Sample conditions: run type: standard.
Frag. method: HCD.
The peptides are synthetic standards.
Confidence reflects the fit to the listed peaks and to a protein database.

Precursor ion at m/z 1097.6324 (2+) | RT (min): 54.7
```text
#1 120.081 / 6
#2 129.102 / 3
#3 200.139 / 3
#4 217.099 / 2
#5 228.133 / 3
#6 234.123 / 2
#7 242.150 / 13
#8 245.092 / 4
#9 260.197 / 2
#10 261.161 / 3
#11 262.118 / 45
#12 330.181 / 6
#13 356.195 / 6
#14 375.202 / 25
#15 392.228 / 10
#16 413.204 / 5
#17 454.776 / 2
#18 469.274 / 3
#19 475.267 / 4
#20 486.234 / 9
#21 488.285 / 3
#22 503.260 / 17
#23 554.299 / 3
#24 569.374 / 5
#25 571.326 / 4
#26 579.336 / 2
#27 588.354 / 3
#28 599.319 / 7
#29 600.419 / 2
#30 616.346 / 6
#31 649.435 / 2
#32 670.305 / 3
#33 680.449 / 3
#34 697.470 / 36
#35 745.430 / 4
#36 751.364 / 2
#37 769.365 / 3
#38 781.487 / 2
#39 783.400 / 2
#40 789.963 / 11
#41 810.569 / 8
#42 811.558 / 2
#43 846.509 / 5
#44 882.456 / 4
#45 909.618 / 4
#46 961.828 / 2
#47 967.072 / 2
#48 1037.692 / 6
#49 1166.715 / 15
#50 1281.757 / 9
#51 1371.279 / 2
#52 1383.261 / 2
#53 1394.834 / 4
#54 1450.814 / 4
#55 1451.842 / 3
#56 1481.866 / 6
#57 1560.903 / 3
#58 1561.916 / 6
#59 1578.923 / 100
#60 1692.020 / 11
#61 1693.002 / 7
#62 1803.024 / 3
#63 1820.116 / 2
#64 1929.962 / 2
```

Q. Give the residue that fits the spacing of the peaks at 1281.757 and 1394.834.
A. The spacing comes out at 113.077. That corresponds to leucine or isoleucine (L/I), residue mass 113.084.

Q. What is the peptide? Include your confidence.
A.
1) FNLQLPSLDEQVIPARLLK (99%)

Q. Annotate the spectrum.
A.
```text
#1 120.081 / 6 Imm-F
#2 129.102 / 3 y1-H2O
#3 200.139 / 3 int. NL-CO
#4 217.099 / 2 n/a
#5 228.133 / 3 int. NL
#6 234.123 / 2 a2
#7 242.150 / 13 int. LQ
#8 245.092 / 4 b2-NH3
#9 260.197 / 2 y2
#10 261.161 / 3 n/a
#11 262.118 / 45 b2
#12 330.181 / 6 n/a
#13 356.195 / 6 int. NLQ
#14 375.202 / 25 b3
#15 392.228 / 10 n/a
#16 413.204 / 5 int. PSLD
#17 454.776 / 2 n/a
#18 469.274 / 3 int. NLQL
#19 475.267 / 4 a4
#20 486.234 / 9 b4-NH3
#21 488.285 / 3 n/a
#22 503.260 / 17 b4
#23 554.299 / 3 n/a
#24 569.374 / 5 n/a
#25 571.326 / 4 n/a
#26 579.336 / 2 n/a
#27 588.354 / 3 a5
#28 599.319 / 7 b5-NH3
#29 600.419 / 2 y5
#30 616.346 / 6 b5
#31 649.435 / 2 n/a
#32 670.305 / 3 int. PSLDEQ
#33 680.449 / 3 y6-NH3
#34 697.470 / 36 y6
#35 745.430 / 4 n/a
#36 751.364 / 2 n/a
#37 769.365 / 3 n/a
#38 781.487 / 2 n/a
#39 783.400 / 2 b7-NH3
#40 789.963 / 11 y14(2+)
#41 810.569 / 8 n/a
#42 811.558 / 2 n/a
#43 846.509 / 5 y15(2+)
#44 882.456 / 4 n/a
#45 909.618 / 4 y8
#46 961.828 / 2 n/a
#47 967.072 / 2 y17(2+)
#48 1037.692 / 6 y9
#49 1166.715 / 15 y10
#50 1281.757 / 9 y11
#51 1371.279 / 2 n/a
#52 1383.261 / 2 n/a
#53 1394.834 / 4 y12
#54 1450.814 / 4 n/a
#55 1451.842 / 3 n/a
#56 1481.866 / 6 y13
#57 1560.903 / 3 y14-H2O
#58 1561.916 / 6 y14-NH3
#59 1578.923 / 100 y14
#60 1692.020 / 11 y15
#61 1693.002 / 7 n/a
#62 1803.024 / 3 y16-NH3
#63 1820.116 / 2 n/a
#64 1929.962 / 2 n/a
```

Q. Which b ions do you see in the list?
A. b2, b3, b4 and b5.

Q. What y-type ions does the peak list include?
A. y2, y5, y6, y8, y9, y10, y11, y12, y13, y14, y15 and y17.

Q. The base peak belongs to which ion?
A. At m/z 1578.923: y14, corresponding to the last 14 residues (PSLDEQVIPARLLK), charge 1+.